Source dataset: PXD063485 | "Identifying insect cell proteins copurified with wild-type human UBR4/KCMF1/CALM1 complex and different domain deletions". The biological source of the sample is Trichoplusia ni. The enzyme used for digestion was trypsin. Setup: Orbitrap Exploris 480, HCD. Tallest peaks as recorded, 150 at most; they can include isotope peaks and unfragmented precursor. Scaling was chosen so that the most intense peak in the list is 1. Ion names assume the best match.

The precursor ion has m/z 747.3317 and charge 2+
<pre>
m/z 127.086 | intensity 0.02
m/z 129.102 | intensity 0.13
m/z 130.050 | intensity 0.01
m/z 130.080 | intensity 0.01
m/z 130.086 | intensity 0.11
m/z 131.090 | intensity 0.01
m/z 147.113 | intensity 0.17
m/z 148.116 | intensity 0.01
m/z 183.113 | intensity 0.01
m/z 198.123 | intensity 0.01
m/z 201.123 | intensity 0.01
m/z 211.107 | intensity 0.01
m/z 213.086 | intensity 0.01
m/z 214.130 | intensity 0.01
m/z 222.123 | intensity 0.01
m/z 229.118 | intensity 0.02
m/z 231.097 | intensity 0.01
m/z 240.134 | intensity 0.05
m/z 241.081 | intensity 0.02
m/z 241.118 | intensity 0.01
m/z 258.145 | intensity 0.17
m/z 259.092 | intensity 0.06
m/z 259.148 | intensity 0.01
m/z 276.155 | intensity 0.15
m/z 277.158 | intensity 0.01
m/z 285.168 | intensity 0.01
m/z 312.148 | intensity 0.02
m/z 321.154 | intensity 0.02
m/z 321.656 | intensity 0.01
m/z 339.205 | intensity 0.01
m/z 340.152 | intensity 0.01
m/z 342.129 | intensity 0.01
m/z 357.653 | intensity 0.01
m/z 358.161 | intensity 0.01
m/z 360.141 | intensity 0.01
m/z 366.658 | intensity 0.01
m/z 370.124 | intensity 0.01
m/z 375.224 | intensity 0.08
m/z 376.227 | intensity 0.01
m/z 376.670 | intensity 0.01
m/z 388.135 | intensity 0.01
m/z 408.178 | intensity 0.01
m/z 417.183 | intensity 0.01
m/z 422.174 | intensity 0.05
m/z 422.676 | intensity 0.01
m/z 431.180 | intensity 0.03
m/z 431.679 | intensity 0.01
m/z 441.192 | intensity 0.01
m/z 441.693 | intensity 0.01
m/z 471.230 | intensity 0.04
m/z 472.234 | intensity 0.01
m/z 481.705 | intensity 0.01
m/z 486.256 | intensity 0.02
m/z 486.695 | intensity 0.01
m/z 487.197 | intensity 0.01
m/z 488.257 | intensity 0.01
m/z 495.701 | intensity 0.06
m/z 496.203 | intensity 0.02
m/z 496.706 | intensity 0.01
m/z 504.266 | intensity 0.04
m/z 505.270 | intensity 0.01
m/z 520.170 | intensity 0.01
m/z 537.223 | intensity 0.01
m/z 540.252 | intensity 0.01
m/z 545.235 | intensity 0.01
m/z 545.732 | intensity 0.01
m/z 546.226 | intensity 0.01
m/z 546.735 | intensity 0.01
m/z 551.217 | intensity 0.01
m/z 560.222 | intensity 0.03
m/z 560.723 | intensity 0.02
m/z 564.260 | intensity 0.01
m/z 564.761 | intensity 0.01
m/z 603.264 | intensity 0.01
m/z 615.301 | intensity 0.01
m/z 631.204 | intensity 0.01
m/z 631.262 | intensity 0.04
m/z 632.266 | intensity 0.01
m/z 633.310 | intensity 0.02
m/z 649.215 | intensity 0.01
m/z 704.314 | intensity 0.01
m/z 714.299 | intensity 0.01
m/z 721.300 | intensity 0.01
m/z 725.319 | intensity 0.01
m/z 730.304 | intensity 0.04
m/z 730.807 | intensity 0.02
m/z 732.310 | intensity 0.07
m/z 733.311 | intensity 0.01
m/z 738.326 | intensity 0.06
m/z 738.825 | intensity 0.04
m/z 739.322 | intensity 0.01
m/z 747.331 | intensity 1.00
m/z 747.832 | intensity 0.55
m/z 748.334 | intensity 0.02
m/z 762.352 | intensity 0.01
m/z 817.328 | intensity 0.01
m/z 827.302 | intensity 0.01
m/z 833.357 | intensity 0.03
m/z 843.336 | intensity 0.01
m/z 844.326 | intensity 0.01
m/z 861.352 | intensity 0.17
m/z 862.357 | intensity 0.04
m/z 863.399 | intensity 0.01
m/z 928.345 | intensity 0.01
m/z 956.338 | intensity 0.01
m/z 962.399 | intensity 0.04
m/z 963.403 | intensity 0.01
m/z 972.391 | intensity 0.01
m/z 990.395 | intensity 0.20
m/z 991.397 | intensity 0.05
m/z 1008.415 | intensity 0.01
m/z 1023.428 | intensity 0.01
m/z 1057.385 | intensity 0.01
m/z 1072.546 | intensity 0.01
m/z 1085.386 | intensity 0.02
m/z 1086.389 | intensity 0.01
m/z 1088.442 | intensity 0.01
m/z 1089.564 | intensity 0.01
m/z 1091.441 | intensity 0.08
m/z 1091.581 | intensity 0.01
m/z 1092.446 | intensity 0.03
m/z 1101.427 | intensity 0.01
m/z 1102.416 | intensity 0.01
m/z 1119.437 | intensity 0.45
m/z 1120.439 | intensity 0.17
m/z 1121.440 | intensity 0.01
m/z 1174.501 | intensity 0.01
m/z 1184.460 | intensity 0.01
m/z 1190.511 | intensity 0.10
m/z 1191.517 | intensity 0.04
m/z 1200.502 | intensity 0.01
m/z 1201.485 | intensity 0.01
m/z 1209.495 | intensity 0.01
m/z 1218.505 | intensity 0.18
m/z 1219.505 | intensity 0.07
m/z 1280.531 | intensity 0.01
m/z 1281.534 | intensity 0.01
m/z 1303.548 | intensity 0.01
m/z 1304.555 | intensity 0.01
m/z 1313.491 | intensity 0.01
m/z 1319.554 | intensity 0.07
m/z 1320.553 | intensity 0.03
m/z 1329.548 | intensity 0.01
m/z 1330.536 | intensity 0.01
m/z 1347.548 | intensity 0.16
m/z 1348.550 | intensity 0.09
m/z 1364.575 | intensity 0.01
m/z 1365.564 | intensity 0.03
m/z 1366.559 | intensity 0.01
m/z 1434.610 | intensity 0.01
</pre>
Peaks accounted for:
147.11	y(1)
276.16	y(2)
375.22	y(3)
504.27	y(4)
633.31	y(5)
762.35	y(6)
863.40	y(7)
1023.43	y(8)
1209.50	y(10)
1280.53	y(11)
214.13	b(1)
285.17	b(2)
471.23	b(4)
631.26	b(5)
732.31	b(6)
366.66	b(6)^2+
861.35	b(7)
431.18	b(7)^2+
990.40	b(8)
495.70	b(8)^2+
1119.44	b(9)
560.22	b(9)^2+
1218.51	b(10)
1347.55	b(11)
129.10	y(1)-18
130.09	y(1)-17
258.15	y(2)-18
486.26	y(4)-18
615.30	y(5)-18
714.30	b(6)-18
357.65	b(6)-18^2+
843.34	b(7)-18
844.33	b(7)-17
422.17	b(7)-18^2+
972.39	b(8)-18
486.70	b(8)-18^2+
1101.43	b(9)-18
1102.42	b(9)-17
551.22	b(9)-18^2+
1200.50	b(10)-18
1201.49	b(10)-17
1329.55	b(11)-18
603.26	a(5)
704.31	a(6)
833.36	a(7)
962.40	a(8)
1091.44	a(9)
1190.51	a(10)
1319.55	a(11)
738.33	precursor-18^2+
747.33	precursor^2+
201.12	int. EV-28
211.11	int. EV-18
213.09	int. TE-18
229.12	int. EV
231.10	int. TE
241.08	int. EE-18
259.09	int. EE
340.15	int. EEV-18
342.13	int. TEE-18
358.16	int. EEV
360.14	int. TEE
370.12	int. EEE-18
388.14	int. EEE
520.17	int. EC[+57.0215]TE
131.09	y(1)-17 M+1
148.12	y(1) M+1
259.15	y(2)-18 M+1
277.16	y(2) M+1
376.23	y(3) M+1
422.68	b(7)-18^2+ M+1
431.68	b(7)^2+ M+1
472.23	b(4) M+1
487.20	b(8)-18^2+ M+1
496.20	b(8)^2+ M+1
496.71	b(8)^2+ M+2
505.27	y(4) M+1
560.72	b(9)^2+ M+1
632.27	b(5) M+1
733.31	b(6) M+1
738.83	precursor-18^2+ M+1
739.32	precursor-18^2+ M+2
747.83	precursor^2+ M+1
748.33	precursor^2+ M+2
862.36	b(7) M+1
963.40	a(8) M+1
991.40	b(8) M+1
1092.45	a(9) M+1
1120.44	b(9) M+1
1121.44	b(9) M+2
1191.52	a(10) M+1
1219.51	b(10) M+1
1281.53	y(11) M+1
1320.55	a(11) M+1
1348.55	b(11) M+1
Sequence: [+57.0215]-RAGEC[+57.0215]TEEEVEK
Confidence: 0.75
Measured neutral mass: 1492.649 Da